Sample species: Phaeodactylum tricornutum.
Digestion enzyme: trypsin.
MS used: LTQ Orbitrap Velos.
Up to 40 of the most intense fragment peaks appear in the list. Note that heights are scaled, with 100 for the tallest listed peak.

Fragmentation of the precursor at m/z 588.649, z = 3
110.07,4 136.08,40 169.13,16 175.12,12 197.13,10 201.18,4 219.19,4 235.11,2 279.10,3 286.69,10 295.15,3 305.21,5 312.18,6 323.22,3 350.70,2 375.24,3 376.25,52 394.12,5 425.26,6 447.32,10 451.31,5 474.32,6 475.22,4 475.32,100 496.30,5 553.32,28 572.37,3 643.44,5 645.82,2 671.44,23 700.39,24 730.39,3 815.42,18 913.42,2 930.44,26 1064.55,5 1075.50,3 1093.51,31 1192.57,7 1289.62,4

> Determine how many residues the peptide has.
13 amino acid residues.

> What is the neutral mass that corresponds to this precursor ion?
First m/z − 1.00728, then × 3: 1762.925 Da.

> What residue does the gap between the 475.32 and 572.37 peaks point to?
Gap of 97.05 observed, consistent with residue mass 97.05 for proline (P).

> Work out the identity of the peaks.
175.12 [y1 +R], 312.18 [y2 +H], 425.26 [y3 +L], 496.30 [y4 +A], 553.32 [y5 +G], 700.39 [y6 +F], 350.70 [y6^2], 815.42 [y7 +D], 930.44 [y8 +D], 1093.51 [y9 +Y], 1192.57 [y10 +V], 1289.62 [y11 +P], 376.25 [b1 +(itraq8)-A], 475.32 [b2 +V], 572.37 [b3 +P], 671.44 [b4 +V], 1064.55 [b7 +YDD], 295.15 [y2-NH3], 913.42 [y8-NH3], 1075.50 [y9-H2O], 447.32 [a2], 643.44 [a4], 169.13 [VP-CO internal], 197.13 [VP internal], 279.10 [YD internal], 394.12 [YDD internal], 475.22 [PVYD internal], 110.07 [Imm-H], 136.08 [Imm-Y], 305.21 [cleaved tag]

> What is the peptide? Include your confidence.
(itraq8)-AVPVYDDFGALHR
Conf.: confident

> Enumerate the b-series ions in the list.
b1, b2, b3, b4 and b7.

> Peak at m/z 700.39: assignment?
m/z 700.39, ion y6, the last 6 residues (FGALHR), charge 1+.